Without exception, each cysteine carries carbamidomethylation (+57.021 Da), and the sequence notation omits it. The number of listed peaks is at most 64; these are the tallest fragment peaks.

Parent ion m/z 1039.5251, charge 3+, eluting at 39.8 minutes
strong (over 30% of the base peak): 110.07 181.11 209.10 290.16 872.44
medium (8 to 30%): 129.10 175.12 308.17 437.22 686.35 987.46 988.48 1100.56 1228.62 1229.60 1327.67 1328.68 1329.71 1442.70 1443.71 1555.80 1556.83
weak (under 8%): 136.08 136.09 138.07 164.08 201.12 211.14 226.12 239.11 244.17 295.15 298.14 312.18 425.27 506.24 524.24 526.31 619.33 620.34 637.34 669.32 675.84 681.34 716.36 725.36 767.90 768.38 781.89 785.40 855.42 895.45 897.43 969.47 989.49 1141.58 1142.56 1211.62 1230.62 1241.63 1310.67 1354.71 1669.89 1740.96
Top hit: HAVESLMEKNTHALLDVQLDSVCTLHR
Confidence: 99%
PTMs: only the fixed ones
Elemental formula: C132H218N40O43S2
Explained intensity: 77%
Neutral mass: 3115.553 Da
Order not shown by the fragments: H1-A2, K9-L14
Peak annotations: y(1) = 175.12; y(2) = 312.18; y(3) = 425.27; y(4) = 526.31; y(5) = 686.35; y(6) = 785.40; y(7) = 872.44; y(8) = 987.46; y(9) = 1100.56; y(10) = 1228.62; y(11) = 1327.67; y(12) = 1442.70; y(13) = 1555.80; b(2) = 209.10; b(3) = 308.17; b(4) = 437.22; b(5) = 524.24; b(6) = 637.34; b(7) = 768.38; b(8) = 897.43; b(16)++ = 895.45; y(2)-NH3 = 295.15; y(5)-NH3 = 669.32; y(7)-NH3 = 855.42; y(8)-H2O = 969.47; y(11)-NH3 = 1310.67; b(3)-H2O = 290.16; b(5)-H2O = 506.24; b(6)-H2O = 619.33; a(2) = 181.11; int. SL = 201.12; int. TH = 239.11; immonium H = 110.07; y(8) iso1 = 988.48; y(11) iso1 = 1328.68; y(12) iso1 = 1443.71

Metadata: Recorded for this sample: run type: standard. Tandem mass spectra were obtained by HCD. The sample consists of synthetic peptides.